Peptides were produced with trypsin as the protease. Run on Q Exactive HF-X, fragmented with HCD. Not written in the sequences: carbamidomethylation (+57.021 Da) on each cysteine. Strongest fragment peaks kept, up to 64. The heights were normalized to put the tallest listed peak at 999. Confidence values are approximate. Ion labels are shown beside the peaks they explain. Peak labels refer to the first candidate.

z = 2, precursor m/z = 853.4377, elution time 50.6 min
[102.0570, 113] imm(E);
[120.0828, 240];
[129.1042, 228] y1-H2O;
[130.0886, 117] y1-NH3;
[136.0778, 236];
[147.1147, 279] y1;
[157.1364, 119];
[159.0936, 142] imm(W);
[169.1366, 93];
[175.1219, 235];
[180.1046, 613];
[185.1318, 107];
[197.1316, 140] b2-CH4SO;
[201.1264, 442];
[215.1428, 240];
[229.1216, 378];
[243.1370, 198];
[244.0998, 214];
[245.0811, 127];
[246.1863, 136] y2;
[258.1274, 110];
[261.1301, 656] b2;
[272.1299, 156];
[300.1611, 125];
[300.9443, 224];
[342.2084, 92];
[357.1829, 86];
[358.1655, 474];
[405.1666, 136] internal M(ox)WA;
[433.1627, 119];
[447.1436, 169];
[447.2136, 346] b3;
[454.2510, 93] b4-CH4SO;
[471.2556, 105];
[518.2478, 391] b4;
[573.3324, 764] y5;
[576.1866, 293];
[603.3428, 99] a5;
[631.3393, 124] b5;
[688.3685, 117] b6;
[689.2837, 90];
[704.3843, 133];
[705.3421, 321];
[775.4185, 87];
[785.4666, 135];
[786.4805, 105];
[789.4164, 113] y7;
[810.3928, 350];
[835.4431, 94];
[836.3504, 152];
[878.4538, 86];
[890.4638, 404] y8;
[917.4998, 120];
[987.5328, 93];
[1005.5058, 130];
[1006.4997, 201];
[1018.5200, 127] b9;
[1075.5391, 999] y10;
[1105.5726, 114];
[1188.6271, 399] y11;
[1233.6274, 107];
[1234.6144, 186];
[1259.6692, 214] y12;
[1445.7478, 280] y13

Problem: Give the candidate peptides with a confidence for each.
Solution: LM(ox)WALGQTTDPTEVK (0.99)

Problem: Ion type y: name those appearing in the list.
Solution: y1, y2, y5, y7, y8, y10, y11, y12 and y13.

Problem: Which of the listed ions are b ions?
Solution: b2, b3, b4, b5, b6 and b9.

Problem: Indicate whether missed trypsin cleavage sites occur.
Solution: None were missed.

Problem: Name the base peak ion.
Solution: At m/z 1075.5391: y10, corresponding to the last 10 residues (GQTTDPTEVK), charge 1+.